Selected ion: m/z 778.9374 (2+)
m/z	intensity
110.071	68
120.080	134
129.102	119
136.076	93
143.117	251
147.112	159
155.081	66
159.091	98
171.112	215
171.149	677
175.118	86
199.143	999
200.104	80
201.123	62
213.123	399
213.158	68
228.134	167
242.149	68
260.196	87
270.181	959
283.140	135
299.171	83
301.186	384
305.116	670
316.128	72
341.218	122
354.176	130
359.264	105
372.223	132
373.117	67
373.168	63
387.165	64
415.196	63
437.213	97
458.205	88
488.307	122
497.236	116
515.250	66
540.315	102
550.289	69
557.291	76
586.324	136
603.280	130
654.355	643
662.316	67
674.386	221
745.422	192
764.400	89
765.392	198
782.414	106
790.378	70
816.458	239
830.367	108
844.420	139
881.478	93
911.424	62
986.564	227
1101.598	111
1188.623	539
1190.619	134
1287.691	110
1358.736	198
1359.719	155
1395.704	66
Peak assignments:
ion	m/z
y1	147.112
y2	260.196
y3	359.264
y4	488.307
y5	674.386
y6	745.422
y7	816.458
y9	986.564
y10	1101.598
y11	1188.623
y12	1287.691
y13	1358.736
b2	199.143
b3	270.181
y1-18	129.102
a2	171.149
int VA-28	143.117
int VA	171.112
int VL	213.158
int GLA	242.149
int WE	316.128
int AVSD	373.168
int AWE	387.165
int WEV	415.196
int AAWE	458.205
imm(W)	159.091
Peptide call: VVAVSDGLAAWEVLK (0.99)
Theoretical neutral mass: 1555.8610 Da | Precursor error: -0.5 ppm | Share of listed intensity explained: 52% | Bonds covered: 12 of 14 | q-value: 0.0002 | Stretches of unproven order: G7-L8

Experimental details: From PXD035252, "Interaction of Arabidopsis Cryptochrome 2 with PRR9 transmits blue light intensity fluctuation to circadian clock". This sample is of Arabidopsis thaliana origin. Sample conditions: genotype: PRR9:PRR9-GFP transgenic; material: seedlings; treatment: blue light 40 µmol m-2 s-1; time: 5 h blue light from ZT0 (ZT5); medium: MS medium with 3% sucrose; extract: GFP-Trap immunoprecipitation of PRR9-GFP, on-bead trypsin digest. Digestion enzyme: trypsin. Instrument and fragmentation method: Orbitrap Fusion Lumos, HCD.